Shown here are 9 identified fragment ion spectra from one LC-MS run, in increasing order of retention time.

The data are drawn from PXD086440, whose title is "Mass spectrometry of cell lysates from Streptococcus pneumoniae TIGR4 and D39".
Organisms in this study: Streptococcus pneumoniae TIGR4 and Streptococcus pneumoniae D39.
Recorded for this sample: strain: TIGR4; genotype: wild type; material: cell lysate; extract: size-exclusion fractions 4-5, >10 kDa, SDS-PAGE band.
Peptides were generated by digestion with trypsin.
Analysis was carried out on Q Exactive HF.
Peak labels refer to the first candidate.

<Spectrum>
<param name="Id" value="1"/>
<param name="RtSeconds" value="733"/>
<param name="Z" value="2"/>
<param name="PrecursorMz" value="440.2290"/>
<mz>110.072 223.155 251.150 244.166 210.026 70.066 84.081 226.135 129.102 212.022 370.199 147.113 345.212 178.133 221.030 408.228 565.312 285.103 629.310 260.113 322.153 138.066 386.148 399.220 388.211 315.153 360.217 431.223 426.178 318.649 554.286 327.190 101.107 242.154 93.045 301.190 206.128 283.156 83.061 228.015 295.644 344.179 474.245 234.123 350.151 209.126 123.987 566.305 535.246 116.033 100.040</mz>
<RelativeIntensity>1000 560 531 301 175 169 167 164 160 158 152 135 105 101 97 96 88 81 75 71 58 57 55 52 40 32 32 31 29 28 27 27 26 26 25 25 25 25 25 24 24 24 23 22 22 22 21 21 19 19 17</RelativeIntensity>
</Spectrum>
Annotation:
ion	m/z
y(1)	147.11
y(2)	244.17
y(3)	345.21
y(5)	629.31
y(5)^2+	315.15
b(2)	251.15
b(3)	388.21
b(4)	535.25
b(5)^2+	318.65
y(1)-H2O	129.10
y(4)-H2O	474.25
y(5)-CH4SO	565.31
b(3)-H2O	370.20
a(2)	223.16
a(3)	360.22
p-CH4SO^2+	408.23
p-H2O^2+	431.22
int(HM(+15.99))	285.10
int(HM(+15.99)T)	386.15
imm P	70.07
imm K-NH3	84.08
imm K	101.11
imm H	110.07
Top hit: HLHM(+15.99)TPK
P(correct): 99%
Other contenders: nothing close

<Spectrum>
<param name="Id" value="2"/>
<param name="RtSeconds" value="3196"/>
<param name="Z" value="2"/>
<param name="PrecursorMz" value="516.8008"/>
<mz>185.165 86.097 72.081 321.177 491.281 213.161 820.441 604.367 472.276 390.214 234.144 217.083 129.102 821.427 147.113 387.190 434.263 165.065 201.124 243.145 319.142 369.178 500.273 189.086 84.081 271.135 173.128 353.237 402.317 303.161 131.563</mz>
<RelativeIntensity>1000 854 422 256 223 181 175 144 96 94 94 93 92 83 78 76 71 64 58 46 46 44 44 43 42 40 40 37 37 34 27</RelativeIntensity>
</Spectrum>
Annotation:
ion	m/z
y(1)	147.11
y(2)	234.14
y(3)	321.18
y(4)	434.26
y(5)	491.28
y(6)	604.37
y(8)	820.44
b(2)	213.16
y(1)-H2O	129.10
a(2)	185.17
int(IS-CO)	173.13
int(SE-CO)	189.09
int(IS)	201.12
int(SE)	217.08
int(SEIG)	387.19
imm V	72.08
imm K-NH3	84.08
imm L/I	86.10
Top hit: VISEIGLSSK
P(correct): 99%
Other contenders: nothing close

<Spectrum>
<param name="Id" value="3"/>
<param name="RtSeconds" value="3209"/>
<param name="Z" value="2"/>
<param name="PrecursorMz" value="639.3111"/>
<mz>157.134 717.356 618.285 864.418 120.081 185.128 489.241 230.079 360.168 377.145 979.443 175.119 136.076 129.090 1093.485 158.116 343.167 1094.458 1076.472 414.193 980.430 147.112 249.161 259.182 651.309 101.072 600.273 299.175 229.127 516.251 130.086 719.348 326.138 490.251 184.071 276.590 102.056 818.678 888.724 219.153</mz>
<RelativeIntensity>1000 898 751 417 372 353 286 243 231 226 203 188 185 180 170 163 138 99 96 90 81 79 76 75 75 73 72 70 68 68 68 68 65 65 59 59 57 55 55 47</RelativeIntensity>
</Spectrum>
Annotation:
ion	m/z
y(1)	175.12
y(4)	489.24
y(5)	618.29
y(6)	717.36
y(7)	864.42
y(8)	979.44
y(9)	1093.49
b(2)	185.13
b(3)	299.18
b(4)	414.19
y(2)-NH3	229.13
y(3)-NH3	343.17
y(5)-H2O	600.27
y(9)-NH3	1076.47
a(2)	157.13
int(ND)	230.08
int(NDF)	377.15
imm E	102.06
imm F	120.08
Top hit: ALNDFVEENAR
P(correct): 99%
Other contenders: nothing close

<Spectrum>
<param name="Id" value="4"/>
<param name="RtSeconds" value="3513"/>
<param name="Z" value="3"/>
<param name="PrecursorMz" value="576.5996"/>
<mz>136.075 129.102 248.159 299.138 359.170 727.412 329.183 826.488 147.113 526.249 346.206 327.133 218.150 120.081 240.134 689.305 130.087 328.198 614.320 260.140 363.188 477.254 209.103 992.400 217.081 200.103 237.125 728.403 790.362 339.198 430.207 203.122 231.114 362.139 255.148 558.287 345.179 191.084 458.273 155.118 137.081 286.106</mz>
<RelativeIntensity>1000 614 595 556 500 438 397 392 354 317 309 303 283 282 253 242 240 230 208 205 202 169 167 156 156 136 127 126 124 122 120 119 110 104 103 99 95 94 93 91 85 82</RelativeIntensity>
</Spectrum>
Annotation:
ion	m/z
y(1)	147.11
y(2)	248.16
y(3)	363.19
y(4)	526.25
y(5)	689.31
y(6)	790.36
y(1)-H2O	129.10
y(1)-NH3	130.09
y(3)-H2O	345.18
b(2)-H2O	240.13
b(3)-H2O	339.20
imm F	120.08
imm Y	136.08
Top hit: EKVFTMSDTYYDTK
P(correct): 90%
Other contenders: nothing close

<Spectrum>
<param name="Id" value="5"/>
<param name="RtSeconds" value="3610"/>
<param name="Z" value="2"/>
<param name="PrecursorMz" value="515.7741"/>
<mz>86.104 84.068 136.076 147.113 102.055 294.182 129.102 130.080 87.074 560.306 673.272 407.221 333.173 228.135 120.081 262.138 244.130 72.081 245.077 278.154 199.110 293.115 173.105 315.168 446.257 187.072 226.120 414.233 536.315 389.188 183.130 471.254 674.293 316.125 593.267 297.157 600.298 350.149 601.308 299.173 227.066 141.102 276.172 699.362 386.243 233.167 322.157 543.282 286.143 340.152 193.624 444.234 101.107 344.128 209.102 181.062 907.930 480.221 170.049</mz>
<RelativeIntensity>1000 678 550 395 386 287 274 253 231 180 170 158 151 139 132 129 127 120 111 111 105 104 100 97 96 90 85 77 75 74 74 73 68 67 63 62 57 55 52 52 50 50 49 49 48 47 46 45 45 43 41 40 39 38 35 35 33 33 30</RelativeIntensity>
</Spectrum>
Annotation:
ion	m/z
y(1)	147.11
y(2)	262.14
y(3)	333.17
y(4)	446.26
y(5)	560.31
b(2)	245.08
b(4)	471.25
y(1)-H2O	129.10
y(2)-H2O	244.13
y(3)-H2O	315.17
y(5)-NH3	543.28
b(2)-H2O	227.07
b(3)-H2O	340.15
a(1)	102.06
int(NLA)	299.17
imm K	101.11
Top hit: EDLINLADK
P(correct): 99%
Other contenders: nothing close

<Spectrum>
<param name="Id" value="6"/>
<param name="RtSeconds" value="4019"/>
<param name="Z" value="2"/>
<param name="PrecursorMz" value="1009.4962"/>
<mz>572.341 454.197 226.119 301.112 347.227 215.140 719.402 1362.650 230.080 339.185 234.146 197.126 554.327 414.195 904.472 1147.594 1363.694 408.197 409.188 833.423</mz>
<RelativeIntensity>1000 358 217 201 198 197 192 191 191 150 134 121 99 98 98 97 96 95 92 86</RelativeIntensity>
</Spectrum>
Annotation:
ion	m/z
y(2)	234.15
y(3)	347.23
y(5)	572.34
y(6)	719.40
y(8)	904.47
y(10)	1147.59
y(12)	1362.65
y(5)-H2O	554.33
b(4)-H2O	454.20
a(2)	215.14
int(PQ)	226.12
int(NDA)	301.11
int(LNDA)	414.20
Top hit: ELNDALTNENANFPQLSK
P(correct): 90%
Other contenders: nothing close

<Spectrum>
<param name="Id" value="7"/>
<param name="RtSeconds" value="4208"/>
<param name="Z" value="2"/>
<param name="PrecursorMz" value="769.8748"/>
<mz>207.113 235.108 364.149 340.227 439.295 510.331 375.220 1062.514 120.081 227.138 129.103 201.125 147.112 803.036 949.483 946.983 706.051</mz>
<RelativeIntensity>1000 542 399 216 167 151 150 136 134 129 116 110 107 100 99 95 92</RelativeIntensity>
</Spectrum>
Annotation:
ion	m/z
y(1)	147.11
y(3)	375.22
y(9)	1062.51
b(2)	235.11
b(3)	364.15
y(1)-H2O	129.10
a(2)	207.11
imm F	120.08
Top hit: SFEIIDDNMVVEK
P(correct): 90%
Other contenders: nothing close

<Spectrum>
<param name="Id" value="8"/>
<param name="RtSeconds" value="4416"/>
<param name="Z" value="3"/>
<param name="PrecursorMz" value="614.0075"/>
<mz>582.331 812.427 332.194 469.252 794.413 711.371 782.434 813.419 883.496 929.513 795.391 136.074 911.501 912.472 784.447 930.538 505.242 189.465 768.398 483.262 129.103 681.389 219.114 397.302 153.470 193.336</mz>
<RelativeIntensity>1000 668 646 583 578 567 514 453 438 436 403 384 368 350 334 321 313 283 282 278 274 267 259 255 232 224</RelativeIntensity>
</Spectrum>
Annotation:
ion	m/z
y(4)	332.19
y(5)	469.25
y(9)	929.51
b(5)	483.26
b(6)	582.33
b(7)	711.37
b(8)	812.43
b(9)	911.50
y(1)-H2O	129.10
b(8)-H2O	794.41
b(8)-NH3	795.39
a(9)	883.50
Top hit: TGRPAVETVFTVLHAGGK
P(correct): 90%
Other contenders: nothing close

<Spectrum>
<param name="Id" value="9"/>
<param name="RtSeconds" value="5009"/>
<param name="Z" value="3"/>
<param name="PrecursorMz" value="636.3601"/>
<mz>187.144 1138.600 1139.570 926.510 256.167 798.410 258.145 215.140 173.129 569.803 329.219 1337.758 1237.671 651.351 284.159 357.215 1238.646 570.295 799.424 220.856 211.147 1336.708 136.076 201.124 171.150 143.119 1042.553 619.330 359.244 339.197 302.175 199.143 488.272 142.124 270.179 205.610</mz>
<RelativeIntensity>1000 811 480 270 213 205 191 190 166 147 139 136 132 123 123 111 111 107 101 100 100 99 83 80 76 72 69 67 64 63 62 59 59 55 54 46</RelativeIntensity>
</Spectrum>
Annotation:
ion	m/z
y(3)	359.24
y(5)	651.35
y(6)	798.41
y(7)	926.51
y(9)	1138.60
y(9)^2+	569.80
y(10)	1237.67
y(10)^2+	619.33
y(11)	1336.71
b(2)	215.14
b(3)	302.18
b(3)-H2O	284.16
a(2)	187.14
int(LS-CO)	173.13
int(LS)	201.12
int(GVV)	256.17
int(SLG)	258.15
int(SLGV)	357.22
imm Y	136.08
Top hit: TLSLGVVVPDKFYELAR
P(correct): 99%
Other contenders: nothing close